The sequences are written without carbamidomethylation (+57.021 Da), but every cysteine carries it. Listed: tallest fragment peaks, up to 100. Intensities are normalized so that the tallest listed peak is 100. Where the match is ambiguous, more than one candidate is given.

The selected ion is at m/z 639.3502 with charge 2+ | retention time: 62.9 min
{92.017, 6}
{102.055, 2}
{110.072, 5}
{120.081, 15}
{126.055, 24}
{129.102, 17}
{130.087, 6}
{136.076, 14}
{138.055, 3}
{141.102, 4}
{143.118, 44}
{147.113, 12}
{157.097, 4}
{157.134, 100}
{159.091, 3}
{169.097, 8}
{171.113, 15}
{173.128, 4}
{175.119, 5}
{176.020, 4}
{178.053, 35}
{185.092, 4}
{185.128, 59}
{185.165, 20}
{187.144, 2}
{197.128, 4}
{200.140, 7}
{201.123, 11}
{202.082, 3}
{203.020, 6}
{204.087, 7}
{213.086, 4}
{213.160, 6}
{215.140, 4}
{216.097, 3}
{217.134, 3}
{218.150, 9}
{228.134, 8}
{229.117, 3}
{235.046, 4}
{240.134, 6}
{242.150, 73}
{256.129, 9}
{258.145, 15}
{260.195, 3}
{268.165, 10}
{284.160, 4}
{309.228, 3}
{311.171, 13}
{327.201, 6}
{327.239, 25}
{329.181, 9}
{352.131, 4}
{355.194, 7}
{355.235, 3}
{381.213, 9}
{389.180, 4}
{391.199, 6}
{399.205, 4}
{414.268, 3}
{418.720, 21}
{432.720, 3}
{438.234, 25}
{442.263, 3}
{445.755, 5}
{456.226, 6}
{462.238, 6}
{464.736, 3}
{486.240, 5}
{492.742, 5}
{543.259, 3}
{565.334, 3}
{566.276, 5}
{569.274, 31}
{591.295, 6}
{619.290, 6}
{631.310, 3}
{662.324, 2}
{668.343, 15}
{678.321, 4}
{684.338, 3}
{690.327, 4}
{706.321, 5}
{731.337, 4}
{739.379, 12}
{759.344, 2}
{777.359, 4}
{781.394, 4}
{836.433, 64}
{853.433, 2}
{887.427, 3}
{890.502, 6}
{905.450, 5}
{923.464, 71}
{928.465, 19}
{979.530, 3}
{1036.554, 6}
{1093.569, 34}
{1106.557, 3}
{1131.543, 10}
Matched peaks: y1-H2O (129.102), y1-NH3 (130.087), immonium Y (136.076), internal PA-CO (141.102), internal LG-CO (143.118), y1 (147.113), internal SP-CO (157.097), a2 (157.134), internal PA (169.097), internal LG (171.113), internal SP (185.092), b2 (185.128), y2-H2O (200.140), y2-NH3 (201.123), y2 (218.150), internal GIS-H2O (240.134), b3 (242.150), internal SPA (256.129), internal GIS (258.145), internal PAV (268.165), a4 (327.239), internal MGY (352.131), b4 (355.235), y3 (381.213), internal PAVM (399.205), a5 (414.268), y8^2+ (418.720), y4 (438.234), b5 (442.263), internal PAVMG (456.226), y9^2+ (462.238), y5 (569.274), internal PAVMGY (619.290), y6 (668.343), y7 (739.379), y8 (836.433), y9-H2O (905.450), y9 (923.464), y10 (1036.554), y11 (1093.569)
Hits:
- ALGISPAVMGYAK	0.99
Molecular formula: C58H96N14O16S; Calculated mass: 1276.6849 Da; Precursor mass error: +0.7 ppm; Backbone bonds with an ion: 11 of 12

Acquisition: Conditions of this sample: organism: human gut metagenome; material: feces; clinical group: healthy; extract: protein fraction from sequential DNA/RNA/protein extraction, in-gel tryptic digest. The digesting enzyme was trypsin. Spectra from Q Exactive HF.